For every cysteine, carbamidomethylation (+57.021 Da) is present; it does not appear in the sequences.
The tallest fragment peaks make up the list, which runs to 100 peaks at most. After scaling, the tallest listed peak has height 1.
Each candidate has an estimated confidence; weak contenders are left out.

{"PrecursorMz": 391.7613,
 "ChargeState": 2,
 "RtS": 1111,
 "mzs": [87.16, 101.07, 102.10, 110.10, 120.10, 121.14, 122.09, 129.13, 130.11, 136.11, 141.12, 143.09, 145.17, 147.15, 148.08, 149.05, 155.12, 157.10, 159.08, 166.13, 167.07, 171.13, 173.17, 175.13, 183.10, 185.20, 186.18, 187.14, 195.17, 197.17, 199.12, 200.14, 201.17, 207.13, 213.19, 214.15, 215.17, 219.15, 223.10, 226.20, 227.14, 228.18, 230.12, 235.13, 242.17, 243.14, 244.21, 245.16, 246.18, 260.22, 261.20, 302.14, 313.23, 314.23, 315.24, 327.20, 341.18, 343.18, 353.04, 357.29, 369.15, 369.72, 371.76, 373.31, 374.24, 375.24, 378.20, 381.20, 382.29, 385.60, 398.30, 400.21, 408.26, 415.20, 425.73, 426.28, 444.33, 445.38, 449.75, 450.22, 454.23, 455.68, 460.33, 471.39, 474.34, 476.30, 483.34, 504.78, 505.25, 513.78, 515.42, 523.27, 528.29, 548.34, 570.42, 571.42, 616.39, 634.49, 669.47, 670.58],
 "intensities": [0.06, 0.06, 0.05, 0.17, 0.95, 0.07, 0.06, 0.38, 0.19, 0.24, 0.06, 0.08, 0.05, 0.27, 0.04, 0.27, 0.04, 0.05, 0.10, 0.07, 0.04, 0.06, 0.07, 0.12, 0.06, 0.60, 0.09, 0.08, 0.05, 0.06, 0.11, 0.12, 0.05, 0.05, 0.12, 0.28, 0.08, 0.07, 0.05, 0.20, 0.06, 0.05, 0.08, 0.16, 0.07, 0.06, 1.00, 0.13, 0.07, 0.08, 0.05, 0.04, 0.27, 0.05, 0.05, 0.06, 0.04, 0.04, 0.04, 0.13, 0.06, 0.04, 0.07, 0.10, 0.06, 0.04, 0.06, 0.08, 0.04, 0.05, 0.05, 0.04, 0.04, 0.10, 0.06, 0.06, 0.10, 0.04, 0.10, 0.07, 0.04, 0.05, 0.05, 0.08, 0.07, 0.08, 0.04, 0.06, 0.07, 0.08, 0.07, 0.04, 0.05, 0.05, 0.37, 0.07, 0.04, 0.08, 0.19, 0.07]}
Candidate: IVVNIPK
Reliability: secure, 99%
PTMs: none; Precursor error: +2.4 ppm; Intensity explained: 33%; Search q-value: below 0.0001
Matched peaks: y1-H2O (129.13), y1 (147.15), a2 (185.20), b2-H2O (195.17), b2 (213.19), y2-H2O (226.20), y2 (244.21), y3 (357.29), b4-H2O (408.26), b4 (426.28), y4 (471.39), y5 (570.42), y5 isotope (571.42), y6 (669.47), y6 isotope (670.58)

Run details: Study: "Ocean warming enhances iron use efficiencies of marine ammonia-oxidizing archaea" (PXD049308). The sample was prepared from Nitrosopumilus maritimus SCM1. The peptides result from digestion with trypsin. Instrument used: Orbitrap Fusion. The fragment scans are low resolution (about ±0.5 m/z).